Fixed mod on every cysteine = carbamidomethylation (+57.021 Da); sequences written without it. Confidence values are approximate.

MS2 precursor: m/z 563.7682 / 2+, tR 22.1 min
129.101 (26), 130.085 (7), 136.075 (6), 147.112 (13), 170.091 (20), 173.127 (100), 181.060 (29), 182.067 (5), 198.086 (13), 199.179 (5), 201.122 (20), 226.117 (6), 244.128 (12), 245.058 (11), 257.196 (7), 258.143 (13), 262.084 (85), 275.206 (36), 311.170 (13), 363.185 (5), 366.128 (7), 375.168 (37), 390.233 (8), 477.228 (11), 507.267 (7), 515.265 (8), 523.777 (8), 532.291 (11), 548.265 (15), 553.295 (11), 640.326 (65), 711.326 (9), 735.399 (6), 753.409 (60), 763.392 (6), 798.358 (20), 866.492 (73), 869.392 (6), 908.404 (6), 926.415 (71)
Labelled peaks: 147.112 [y1]; 363.185 [y3]; 477.228 [y4]; 548.265 [y5]; 711.326 [y6]; 798.358 [y7]; 869.392 [y8]; 926.415 [y9]; 201.122 [b2]; 258.143 [b3]; 129.101 [y1-H2O]; 130.085 [y1-NH3]; 244.128 [y2-H2O]; 908.404 [y9-H2O]; 311.170 [b4-H2O]; 173.127 [a2]; 136.075 [immonium Y]
Proposed sequence: SIGASYANTDK 99%
Mods: none
Molecular formula: C47H75N13O19
Precursor mass error: -7.4 ppm
Share of listed intensity explained: 40%
Species: Flavobacterium johnsoniae
Peptide ends: one end was not made by the enzyme
Stretches of unproven order: S1-I2, T9-D10

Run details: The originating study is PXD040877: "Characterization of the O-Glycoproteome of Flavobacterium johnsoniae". Sample origin: Flavobacterium johnsoniae UW101. Recorded for this sample: strain: UW101; material: soluble fraction; extract: SDS-PAGE gel bands, trypsin digest. Digestion was done with trypsin. For these measurements the instrument was Orbitrap Fusion Lumos.